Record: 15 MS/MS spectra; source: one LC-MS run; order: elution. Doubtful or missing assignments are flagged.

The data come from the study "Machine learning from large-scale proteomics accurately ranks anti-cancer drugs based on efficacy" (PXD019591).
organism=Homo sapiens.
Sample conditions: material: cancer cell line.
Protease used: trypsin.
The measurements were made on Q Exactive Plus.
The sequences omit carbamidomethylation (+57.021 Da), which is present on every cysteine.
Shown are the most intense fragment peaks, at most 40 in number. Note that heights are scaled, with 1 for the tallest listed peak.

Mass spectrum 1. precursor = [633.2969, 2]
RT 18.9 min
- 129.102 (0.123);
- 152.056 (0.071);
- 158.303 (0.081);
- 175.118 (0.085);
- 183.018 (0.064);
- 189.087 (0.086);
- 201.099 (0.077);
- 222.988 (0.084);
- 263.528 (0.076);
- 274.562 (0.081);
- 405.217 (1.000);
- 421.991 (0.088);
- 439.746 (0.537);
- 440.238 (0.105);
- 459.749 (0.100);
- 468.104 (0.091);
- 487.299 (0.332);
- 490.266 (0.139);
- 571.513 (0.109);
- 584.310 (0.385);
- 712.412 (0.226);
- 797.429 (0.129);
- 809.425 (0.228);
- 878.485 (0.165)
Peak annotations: 175.118 [y1], 189.087 [b2], 439.746 [y8-H3PO4++], 487.299 [y4], 490.266 [y9-H3PO4++], 584.310 [parent-H3PO4++], 712.412 [y6], 878.485 [y8-H3PO4]
Sequences that fit: {"TSTPS[+79.9663]PQPSKR": "99%"}

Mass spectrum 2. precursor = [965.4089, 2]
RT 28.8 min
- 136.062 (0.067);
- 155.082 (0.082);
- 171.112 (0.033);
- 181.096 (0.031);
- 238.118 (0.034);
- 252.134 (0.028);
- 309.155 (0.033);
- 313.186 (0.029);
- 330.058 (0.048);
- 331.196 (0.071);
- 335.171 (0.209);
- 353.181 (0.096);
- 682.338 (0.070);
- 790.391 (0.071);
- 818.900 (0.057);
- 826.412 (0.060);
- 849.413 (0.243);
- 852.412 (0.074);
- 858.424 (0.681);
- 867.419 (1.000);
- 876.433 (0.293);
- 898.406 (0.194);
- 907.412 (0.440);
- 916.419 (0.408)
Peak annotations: 155.082 [b2], 252.134 [b3], 313.186 [y3-H2O], 331.196 [y3], 335.171 [b4-H2O], 353.181 [b4], 916.419 [parent-H3PO4++]
Sequences that fit: {"PGPTPS[+79.9663]GTNVGSSGRS[+79.9663]PSK": "15%", "PGPTPSGTNVGS[+79.9663]SGRS[+79.9663]PSK": "10%", "PGPTPSGTNVGSS[+79.9663]GRS[+79.9663]PSK": "10%", "PGPTPSGT[+79.9663]NVGSSGRS[+79.9663]PSK": "5%"}
Localization is not certain.

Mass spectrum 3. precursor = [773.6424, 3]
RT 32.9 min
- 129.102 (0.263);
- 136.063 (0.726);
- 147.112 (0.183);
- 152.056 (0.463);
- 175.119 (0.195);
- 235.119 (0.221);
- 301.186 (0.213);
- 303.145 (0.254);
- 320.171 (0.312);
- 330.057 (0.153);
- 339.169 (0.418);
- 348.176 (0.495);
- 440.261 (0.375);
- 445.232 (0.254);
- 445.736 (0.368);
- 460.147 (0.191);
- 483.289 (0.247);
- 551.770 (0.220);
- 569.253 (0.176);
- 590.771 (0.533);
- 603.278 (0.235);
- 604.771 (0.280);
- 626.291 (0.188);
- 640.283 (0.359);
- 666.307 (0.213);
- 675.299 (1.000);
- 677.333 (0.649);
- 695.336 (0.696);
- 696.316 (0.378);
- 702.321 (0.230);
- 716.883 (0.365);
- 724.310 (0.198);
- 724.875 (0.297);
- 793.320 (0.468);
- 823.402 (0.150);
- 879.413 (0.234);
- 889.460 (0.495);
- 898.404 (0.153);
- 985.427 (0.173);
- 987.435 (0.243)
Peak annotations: 129.102 [y1-H2O], 147.112 [y1], 303.145 [b2-NH3], 320.171 [b2], 348.176 [y7-H3PO4++], 695.336 [y7-H3PO4], 793.320 [y7], 898.404 [b8], 985.427 [b9]
Sequences that fit: {"YRPGYSSSSTS[+79.9663]AAMPHS[+79.9663]SSAK": "25%", "YRPGYSSSSTS[+79.9663]AAMPHSS[+79.9663]SAK": "15%", "YRPGYSSSSTS[+79.9663]AAMPHSSS[+79.9663]AK": "10%", "YRPGYSSSST[+79.9663]SAAMPHS[+79.9663]SSAK": "10%"}
Localization is not certain.

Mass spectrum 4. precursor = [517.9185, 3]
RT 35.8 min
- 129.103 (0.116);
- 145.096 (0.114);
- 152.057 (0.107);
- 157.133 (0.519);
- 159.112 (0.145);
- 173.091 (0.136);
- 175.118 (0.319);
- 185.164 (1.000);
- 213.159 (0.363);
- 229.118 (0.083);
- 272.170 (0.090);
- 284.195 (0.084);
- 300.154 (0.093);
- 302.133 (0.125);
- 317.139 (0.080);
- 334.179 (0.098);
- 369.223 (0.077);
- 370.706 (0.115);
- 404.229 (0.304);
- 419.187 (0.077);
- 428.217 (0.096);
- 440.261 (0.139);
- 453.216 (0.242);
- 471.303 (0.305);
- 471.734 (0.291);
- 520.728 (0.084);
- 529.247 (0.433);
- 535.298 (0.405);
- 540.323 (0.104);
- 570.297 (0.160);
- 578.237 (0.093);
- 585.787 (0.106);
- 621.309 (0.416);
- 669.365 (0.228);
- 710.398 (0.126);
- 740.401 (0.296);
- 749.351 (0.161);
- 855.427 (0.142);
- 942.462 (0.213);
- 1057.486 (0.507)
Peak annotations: 175.118 [y1], 185.164 [a2], 213.159 [b2], 229.118 [internal ID], 284.195 [b3], 300.154 [internal AID], 370.706 [y7-H3PO4++], 428.217 [y8-H3PO4++], 471.303 [y4], 471.734 [y9-H3PO4++], 520.728 [y9++], 529.247 [y10-H3PO4++], 540.323 [y5-H3PO4], 578.237 [y10++], 585.787 [y11-H3PO4++], 621.309 [y12-H3PO4++], 669.365 [y6-H3PO4], 740.401 [y7-H3PO4], 855.427 [y8-H3PO4], 942.462 [y9-H3PO4], 1057.486 [y10-H3PO4]
Sequences that fit: {"VIAIDSDAES[+79.9663]PAKR": "99%"}

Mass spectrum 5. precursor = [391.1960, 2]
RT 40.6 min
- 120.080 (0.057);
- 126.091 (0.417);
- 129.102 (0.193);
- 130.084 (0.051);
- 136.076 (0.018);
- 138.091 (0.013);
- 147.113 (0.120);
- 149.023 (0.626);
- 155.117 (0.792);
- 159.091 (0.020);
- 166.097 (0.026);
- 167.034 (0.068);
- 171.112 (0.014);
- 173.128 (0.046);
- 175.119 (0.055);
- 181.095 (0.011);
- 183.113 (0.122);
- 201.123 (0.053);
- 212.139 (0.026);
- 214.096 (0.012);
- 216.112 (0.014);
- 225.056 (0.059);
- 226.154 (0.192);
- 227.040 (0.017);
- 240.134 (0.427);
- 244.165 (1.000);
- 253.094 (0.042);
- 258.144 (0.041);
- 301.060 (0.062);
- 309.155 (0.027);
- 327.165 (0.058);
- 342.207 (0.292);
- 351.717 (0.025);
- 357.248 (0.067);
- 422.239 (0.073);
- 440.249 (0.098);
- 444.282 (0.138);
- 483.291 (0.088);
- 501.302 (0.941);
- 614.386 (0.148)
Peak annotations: 129.102 [y1-H2O], 130.084 [y1-NH3], 147.113 [y1], 171.112 [internal LG], 173.128 [internal SL-CO], 183.113 [b2-H3PO4], 201.123 [internal SL], 226.154 [y2-H2O], 240.134 [b3-H3PO4], 244.165 [y2], 253.094 [a2], 258.144 [internal LGS], 327.165 [b4-H3PO4], 342.207 [parent-H3PO4++], 357.248 [y3], 440.249 [b5-H3PO4], 444.282 [y4], 483.291 [y5-H2O], 501.302 [y5], 614.386 [y6]
Sequences that fit: {"S[+79.9663]LGSLPK": "99%"}

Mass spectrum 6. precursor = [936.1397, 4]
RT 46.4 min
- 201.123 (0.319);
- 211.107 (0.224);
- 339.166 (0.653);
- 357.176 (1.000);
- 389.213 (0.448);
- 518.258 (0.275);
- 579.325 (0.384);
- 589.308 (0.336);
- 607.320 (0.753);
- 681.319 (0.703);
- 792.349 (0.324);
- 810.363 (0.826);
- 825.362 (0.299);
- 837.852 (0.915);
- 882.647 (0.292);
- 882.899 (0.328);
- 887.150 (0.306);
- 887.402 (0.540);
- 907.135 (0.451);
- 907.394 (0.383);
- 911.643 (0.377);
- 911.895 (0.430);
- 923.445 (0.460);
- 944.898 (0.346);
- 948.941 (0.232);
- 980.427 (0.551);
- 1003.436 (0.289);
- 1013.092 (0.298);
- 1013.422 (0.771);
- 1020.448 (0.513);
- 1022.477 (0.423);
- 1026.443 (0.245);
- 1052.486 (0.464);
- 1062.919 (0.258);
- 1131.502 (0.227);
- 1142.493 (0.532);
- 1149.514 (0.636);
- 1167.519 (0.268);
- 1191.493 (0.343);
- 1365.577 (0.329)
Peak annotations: 201.123 [a2], 211.107 [b2-H2O], 339.166 [b3-H2O], 357.176 [b3], 389.213 [y3], 518.258 [y4], 579.325 [a5], 589.308 [b5-H2O], 607.320 [b5], 681.319 [y5], 792.349 [y6-H2O], 810.363 [y6], 825.362 [y13-H3PO4++], 911.643 [parent-H3PO4++++], 911.895 [parent-H3PO4++++ isotope], 923.445 [y7], 948.941 [b18-H3PO4++], 1003.436 [b9-H2O], 1022.477 [b19-H3PO4++], 1052.486 [y8], 1062.919 [y17-H3PO4++], 1131.502 [b10-H2O], 1149.514 [b10], 1167.519 [y9], 1191.493 [y20-H3PO4++], 1365.577 [y11-H3PO4]
Sequences that fit: {"EVQIHPDSDQISGLHGNS[+79.9663]FHS[+79.9663]EDEIEYENQK": "85%", "EVQIHPDSDQIS[+79.9663]GLHGNSFHS[+79.9663]EDEIEYENQK": "10%"}
Localization is not certain.

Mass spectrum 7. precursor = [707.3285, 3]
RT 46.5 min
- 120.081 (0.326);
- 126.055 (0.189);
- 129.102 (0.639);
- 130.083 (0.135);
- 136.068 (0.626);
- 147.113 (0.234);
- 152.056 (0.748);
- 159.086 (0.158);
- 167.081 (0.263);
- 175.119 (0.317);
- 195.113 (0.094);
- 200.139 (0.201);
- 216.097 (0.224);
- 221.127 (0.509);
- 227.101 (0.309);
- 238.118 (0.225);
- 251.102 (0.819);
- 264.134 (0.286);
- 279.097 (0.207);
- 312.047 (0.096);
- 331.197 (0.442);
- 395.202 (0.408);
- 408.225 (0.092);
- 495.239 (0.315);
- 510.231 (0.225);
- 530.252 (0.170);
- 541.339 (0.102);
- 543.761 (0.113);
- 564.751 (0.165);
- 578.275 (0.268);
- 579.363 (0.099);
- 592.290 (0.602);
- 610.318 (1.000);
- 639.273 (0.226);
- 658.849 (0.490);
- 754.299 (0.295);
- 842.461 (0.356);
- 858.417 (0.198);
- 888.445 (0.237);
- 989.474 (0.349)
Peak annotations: 129.102 [y1-H2O], 147.113 [y1], 167.081 [b2-H3PO4], 238.118 [b3-H3PO4], 331.197 [y3], 408.225 [b5-H3PO4], 495.239 [y9++], 541.339 [y5], 543.761 [y10++], 592.290 [y11++], 989.474 [y9]
Sequences that fit: {"S[+79.9663]PAVATSTAAPPPPSS[+79.9663]PLPSK": "65%", "S[+79.9663]PAVATSTAAPPPPS[+79.9663]SPLPSK": "20%"}
Localization is not certain.

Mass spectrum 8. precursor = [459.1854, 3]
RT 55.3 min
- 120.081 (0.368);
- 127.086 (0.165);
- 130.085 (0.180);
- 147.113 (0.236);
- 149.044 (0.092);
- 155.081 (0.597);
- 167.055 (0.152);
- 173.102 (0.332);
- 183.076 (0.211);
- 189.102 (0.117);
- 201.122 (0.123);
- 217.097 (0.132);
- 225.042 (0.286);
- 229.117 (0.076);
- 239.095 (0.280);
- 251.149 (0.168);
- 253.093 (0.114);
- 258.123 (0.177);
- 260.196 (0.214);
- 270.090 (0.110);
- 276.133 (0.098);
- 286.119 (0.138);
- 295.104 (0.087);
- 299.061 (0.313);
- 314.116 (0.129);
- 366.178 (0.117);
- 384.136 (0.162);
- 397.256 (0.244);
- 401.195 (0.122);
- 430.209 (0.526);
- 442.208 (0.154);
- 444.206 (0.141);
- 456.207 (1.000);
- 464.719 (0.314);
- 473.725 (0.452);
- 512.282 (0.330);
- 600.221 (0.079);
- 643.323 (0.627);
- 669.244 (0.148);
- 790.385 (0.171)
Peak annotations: 120.081 [imm(F)], 130.085 [y1-NH3], 147.113 [y1], 183.076 [b2-H2O], 260.196 [y2], 314.116 [b3-H2O], 366.178 [internal DHL], 384.136 [internal MDH], 397.256 [y3], 430.209 [y7-H3PO4++], 473.725 [y8-H3PO4++], 512.282 [y4], 643.323 [y5], 790.385 [y6]
Sequences that fit: {"EAMSS[+79.9663]FMDHLK": "85%", "EAMS[+79.9663]SFMDHLK": "15%"}
Localization is not certain.

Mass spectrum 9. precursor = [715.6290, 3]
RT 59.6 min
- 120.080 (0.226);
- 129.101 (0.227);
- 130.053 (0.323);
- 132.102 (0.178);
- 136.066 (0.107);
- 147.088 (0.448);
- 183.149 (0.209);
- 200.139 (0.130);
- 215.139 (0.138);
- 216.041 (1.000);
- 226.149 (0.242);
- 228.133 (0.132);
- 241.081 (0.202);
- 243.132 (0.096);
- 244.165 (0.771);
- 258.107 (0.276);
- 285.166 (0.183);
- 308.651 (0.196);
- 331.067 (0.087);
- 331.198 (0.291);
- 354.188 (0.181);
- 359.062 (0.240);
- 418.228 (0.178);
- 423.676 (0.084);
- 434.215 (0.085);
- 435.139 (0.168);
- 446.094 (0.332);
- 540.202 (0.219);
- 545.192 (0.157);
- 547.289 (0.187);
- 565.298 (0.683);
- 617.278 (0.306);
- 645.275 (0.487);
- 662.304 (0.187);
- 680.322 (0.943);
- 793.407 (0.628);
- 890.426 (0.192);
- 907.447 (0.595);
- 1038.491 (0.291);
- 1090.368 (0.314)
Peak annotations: 120.080 [imm(F)], 129.101 [y1-H2O], 200.139 [internal NL-CO], 228.133 [internal NL], 244.165 [y2], 285.166 [b2], 331.198 [y3], 354.188 [b3-H3PO4], 418.228 [y4], 423.676 [b7-H3PO4++], 435.139 [b3-NH3], 446.094 [internal S[+79.9663]DY], 545.192 [b8-H2O++], 547.289 [y5-H2O], 565.298 [y5], 645.275 [b5-NH3], 662.304 [b5], 680.322 [y6], 793.407 [y7], 890.426 [y8-NH3], 907.447 [y8], 1038.491 [y9], 1090.368 [b8-NH3]
Sequences that fit: {"QRS[+79.9663]PLS[+79.9663]DYMNLDFSSPK": "95%", "QRS[+79.9663]PLSDY[+79.9663]MNLDFSSPK": "5%"}
Localization is not certain.

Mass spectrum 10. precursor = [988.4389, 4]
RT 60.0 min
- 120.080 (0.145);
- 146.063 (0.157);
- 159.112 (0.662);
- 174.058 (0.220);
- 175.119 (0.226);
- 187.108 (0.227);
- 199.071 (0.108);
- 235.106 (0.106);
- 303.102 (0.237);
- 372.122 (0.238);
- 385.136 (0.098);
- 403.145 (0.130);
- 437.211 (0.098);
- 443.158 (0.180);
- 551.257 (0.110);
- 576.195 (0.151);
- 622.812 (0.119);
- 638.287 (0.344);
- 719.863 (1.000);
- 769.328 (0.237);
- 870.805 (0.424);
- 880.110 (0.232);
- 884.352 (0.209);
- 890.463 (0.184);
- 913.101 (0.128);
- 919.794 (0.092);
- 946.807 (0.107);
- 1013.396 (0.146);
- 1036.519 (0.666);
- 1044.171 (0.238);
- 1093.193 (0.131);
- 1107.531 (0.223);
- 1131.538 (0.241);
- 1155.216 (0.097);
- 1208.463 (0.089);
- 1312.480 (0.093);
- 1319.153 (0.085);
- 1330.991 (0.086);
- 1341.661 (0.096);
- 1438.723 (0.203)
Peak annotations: 120.080 [imm(F)], 146.063 [a1], 174.058 [b1], 175.119 [y1], 303.102 [b2], 372.122 [b3-H2O], 403.145 [internal ESAD], 443.158 [b4-H2O], 576.195 [b5], 622.812 [y12++], 719.863 [y14++], 1036.519 [y10], 1341.661 [y13], 1438.723 [y14]
Sequences that fit: {"[+42.0106]-MESADFYEAEPRPPMSSHLQS[+79.9663]PPHAPSSAAFGFPR": "45%", "[+42.0106]-MESADFY[+79.9663]EAEPRPPMSSHLQSPPHAPSSAAFGFPR": "20%", "[+42.0106]-MESADFYEAEPRPPMSS[+79.9663]HLQSPPHAPSSAAFGFPR": "10%", "[+42.0106]-MESADFYEAEPRPPMS[+79.9663]SHLQSPPHAPSSAAFGFPR": "10%"}
Localization is not certain.

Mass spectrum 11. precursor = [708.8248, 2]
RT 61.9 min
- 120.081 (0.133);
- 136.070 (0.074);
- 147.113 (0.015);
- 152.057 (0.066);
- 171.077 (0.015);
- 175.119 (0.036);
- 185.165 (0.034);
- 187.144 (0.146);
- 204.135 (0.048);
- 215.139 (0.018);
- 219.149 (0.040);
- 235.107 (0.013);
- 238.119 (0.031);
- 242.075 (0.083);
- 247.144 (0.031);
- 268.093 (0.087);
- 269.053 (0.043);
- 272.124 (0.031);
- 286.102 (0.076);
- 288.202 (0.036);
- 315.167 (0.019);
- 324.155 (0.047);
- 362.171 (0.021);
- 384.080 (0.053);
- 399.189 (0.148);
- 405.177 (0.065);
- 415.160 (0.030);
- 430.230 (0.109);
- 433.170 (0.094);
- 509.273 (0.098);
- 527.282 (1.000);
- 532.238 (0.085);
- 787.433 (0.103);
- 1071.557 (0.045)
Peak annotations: 120.081 [imm(F)], 147.113 [y1], 171.077 [b2-H3PO4], 204.135 [y2], 219.149 [internal FV-CO], 247.144 [internal FV], 269.053 [b2], 286.102 [b3-H3PO4], 315.167 [y3-H2O], 324.155 [internal PPE], 362.171 [internal DFV], 384.080 [b3], 430.230 [y4], 433.170 [b4-H3PO4], 509.273 [y5-H2O], 527.282 [y5], 532.238 [b5-H3PO4], 787.433 [y7]
Sequences that fit: {"S[+79.9663]TDFVFIPPEGK": "55%", "ST[+79.9663]DFVFIPPEGK": "45%"}
Localization is not certain.

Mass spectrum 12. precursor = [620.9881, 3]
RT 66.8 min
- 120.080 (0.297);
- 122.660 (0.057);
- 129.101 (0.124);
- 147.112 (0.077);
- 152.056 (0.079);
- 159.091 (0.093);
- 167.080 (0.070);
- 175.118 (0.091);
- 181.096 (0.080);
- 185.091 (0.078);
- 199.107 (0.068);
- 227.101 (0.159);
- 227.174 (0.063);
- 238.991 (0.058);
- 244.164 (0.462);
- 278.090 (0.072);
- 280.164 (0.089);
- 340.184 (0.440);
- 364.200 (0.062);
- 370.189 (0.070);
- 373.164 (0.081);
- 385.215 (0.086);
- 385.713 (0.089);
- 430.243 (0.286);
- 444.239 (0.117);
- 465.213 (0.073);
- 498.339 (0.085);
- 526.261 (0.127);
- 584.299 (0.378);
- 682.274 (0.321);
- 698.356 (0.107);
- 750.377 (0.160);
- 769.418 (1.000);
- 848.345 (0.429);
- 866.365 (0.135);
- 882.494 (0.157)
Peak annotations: 129.101 [y1-H2O], 147.112 [y1], 159.091 [imm(W)], 167.080 [internal PS-H2O], 185.091 [internal PS], 199.107 [b2-NH3], 227.101 [internal PE], 227.174 [internal IL], 244.164 [y2], 340.184 [internal ELP], 385.215 [y6++], 430.243 [y3], 526.261 [internal PEIW], 584.299 [b6-H3PO4], 682.274 [b6], 769.418 [y6], 848.345 [b8-H2O], 866.365 [b8], 882.494 [y7]
Sequences that fit: {"KSGS[+79.9663]ELPSILPEIWPK": "50%", "KS[+79.9663]GSELPSILPEIWPK": "40%"}
Localization is not certain.

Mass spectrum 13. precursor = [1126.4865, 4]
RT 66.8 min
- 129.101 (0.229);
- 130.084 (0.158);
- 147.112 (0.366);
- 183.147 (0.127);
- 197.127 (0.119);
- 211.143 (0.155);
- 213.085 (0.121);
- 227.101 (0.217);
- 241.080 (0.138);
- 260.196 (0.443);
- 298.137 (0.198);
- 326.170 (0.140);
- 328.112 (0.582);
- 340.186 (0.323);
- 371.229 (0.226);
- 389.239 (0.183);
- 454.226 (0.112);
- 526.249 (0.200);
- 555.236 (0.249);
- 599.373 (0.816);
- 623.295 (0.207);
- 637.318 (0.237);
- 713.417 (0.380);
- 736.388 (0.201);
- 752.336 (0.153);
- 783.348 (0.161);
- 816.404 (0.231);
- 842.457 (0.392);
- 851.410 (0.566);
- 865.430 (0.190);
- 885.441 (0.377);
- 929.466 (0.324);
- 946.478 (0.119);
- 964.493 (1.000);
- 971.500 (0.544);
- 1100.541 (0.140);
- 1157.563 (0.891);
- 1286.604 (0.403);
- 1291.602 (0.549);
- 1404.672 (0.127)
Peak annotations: 129.101 [y1-H2O], 130.084 [y1-NH3], 147.112 [y1], 183.147 [internal LP-CO], 197.127 [b2], 211.143 [internal LP], 213.085 [internal PD], 227.101 [internal PE], 260.196 [y2], 298.137 [internal PEA], 326.170 [b3], 328.112 [internal PDD], 340.186 [internal PLE], 371.229 [y3-H2O], 389.239 [y3], 454.226 [internal ENPL], 526.249 [internal PEALD], 555.236 [internal PDDLN], 599.373 [y5], 623.295 [b6], 637.318 [internal PEPEAL], 713.417 [y6], 736.388 [b7], 842.457 [y7], 851.410 [b8], 946.478 [b9-H2O], 964.493 [b9], 971.500 [y8], 1100.541 [y9], 1157.563 [y10], 1286.604 [y11], 1291.602 [b12], 1404.672 [b13]
Sequences that fit: {"VPEPEALDLPDDLNLDS[+79.9663]EDKNGGEDTDNEEGEEENPLEIK": "60%", "VPEPEALDLPDDLNLDSEDKNGGEDT[+79.9663]DNEEGEEENPLEIK": "30%"}
Localization is not certain.

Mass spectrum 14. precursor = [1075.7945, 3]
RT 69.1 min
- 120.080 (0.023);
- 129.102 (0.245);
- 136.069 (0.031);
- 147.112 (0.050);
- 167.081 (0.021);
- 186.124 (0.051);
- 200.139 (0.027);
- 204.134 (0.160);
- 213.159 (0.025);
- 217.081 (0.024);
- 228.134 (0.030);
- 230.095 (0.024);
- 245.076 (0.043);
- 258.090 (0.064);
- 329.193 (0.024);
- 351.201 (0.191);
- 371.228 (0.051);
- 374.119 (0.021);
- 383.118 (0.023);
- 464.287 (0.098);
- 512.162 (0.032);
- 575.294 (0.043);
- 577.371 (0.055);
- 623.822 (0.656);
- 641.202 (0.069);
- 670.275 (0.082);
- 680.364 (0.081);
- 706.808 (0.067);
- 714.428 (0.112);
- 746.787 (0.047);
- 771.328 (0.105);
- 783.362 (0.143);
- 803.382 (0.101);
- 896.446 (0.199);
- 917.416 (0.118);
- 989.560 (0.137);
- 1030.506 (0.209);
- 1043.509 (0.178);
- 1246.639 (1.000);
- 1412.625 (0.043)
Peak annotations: 120.080 [imm(F)], 129.102 [y1-H2O], 147.112 [y1], 186.124 [y2-H2O], 200.139 [internal NL-CO], 204.134 [y2], 217.081 [internal ES], 228.134 [internal NL], 230.095 [internal PC-CO], 245.076 [internal ED], 258.090 [internal PC], 351.201 [y3], 371.228 [b3], 374.119 [internal EDE], 464.287 [y4], 575.294 [y9++], 577.371 [y5], 623.822 [y10++], 670.275 [internal PCFQH], 680.364 [y11++], 714.428 [y6], 783.362 [internal PCFQHL], 803.382 [b7], 917.416 [b8], 989.560 [y8], 1030.506 [b9], 1246.639 [y10]
Sequences that fit: {"KLESSEENLS[+79.9663]S[+79.9663]EDEELPCFQHLLFGK": "99%"}

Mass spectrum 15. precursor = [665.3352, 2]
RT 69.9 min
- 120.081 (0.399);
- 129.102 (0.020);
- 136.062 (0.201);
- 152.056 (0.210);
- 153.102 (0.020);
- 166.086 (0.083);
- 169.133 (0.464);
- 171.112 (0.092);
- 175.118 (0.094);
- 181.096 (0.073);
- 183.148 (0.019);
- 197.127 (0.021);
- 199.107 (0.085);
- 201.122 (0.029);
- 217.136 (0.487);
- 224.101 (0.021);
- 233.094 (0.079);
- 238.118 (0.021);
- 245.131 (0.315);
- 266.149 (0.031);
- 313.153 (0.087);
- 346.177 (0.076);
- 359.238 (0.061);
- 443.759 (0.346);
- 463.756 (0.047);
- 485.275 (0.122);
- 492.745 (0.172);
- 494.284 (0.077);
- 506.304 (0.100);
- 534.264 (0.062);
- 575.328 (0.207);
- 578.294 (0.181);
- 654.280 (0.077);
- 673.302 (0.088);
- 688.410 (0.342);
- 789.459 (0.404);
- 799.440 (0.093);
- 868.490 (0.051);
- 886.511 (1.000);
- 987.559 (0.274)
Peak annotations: 120.081 [imm(F)], 171.112 [internal TP-CO], 175.118 [y1], 181.096 [internal TP-H2O], 199.107 [internal TP], 217.136 [a2], 233.094 [internal MT], 245.131 [b2], 346.177 [b3], 359.238 [y3], 443.759 [y8-H3PO4++], 492.745 [y8++], 494.284 [y9-H3PO4++], 506.304 [y4], 534.264 [y9-H2O++], 575.328 [y5-H3PO4], 673.302 [y5], 688.410 [y6-H3PO4], 789.459 [y7-H3PO4], 886.511 [y8-H3PO4], 987.559 [y9-H3PO4]
Sequences that fit: {"LMTPTLS[+79.9663]FLAR": "99%"}